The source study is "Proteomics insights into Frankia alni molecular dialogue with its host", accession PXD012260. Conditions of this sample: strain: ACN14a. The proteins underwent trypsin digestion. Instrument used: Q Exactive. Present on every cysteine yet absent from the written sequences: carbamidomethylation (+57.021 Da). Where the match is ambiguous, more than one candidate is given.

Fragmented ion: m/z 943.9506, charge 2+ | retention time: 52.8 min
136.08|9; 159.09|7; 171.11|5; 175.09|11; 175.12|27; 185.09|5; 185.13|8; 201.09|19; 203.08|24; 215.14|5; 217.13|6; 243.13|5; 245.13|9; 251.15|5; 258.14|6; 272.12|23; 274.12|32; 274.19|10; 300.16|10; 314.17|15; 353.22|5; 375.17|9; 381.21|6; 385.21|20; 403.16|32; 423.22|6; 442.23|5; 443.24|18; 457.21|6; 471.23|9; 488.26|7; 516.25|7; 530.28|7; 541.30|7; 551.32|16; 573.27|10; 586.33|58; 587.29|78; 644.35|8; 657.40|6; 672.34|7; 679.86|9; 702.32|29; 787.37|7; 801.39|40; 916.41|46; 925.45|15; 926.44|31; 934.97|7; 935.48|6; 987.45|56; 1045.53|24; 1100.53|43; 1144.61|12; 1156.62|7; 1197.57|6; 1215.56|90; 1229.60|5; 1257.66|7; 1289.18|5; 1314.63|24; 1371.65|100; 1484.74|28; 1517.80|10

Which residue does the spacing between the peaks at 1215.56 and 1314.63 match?
The gap equals 99.07 and corresponds to valine (V), which has a residue mass of 99.07.

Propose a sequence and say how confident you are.
MAAELGVDLADVN(deam)GSGPGGR
P(correct): 99%

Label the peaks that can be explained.
171.11 int. LG; 175.09 a2; 175.12 y1; 185.13 int. LA; 201.09 int. AE; 203.08 b2; 215.14 int. EL-CO; 243.13 int. EL; 272.12 int. AAE; 274.12 b3; 300.16 int. ELG; 314.17 int. AEL; 375.17 a4; 385.21 int. AAEL; 403.16 b4; 443.24 y5; 488.26 a5; 516.25 b5; 573.27 b6; 587.29 y7; 644.35 a7; 672.34 b7; 702.32 y8; 787.37 b8; 801.39 y9; 916.41 y10; 987.45 y11; 1100.53 y12; 1215.56 y13; 1314.63 y14; 1371.65 y15; 1484.74 y16

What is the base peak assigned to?
The peak at m/z 1371.65 comes from y15, that is, the last 15 residues (GVDLADVNGSGPGGR), charge 1+.

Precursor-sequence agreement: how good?
Calculated m/z 943.9493 implies an error of +1.4 ppm.

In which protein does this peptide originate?
Dihydrolipoamide acetyltransferase component of pyruvate dehydrogenase complex (sucB, Q0RFF3), residues 181 to 200.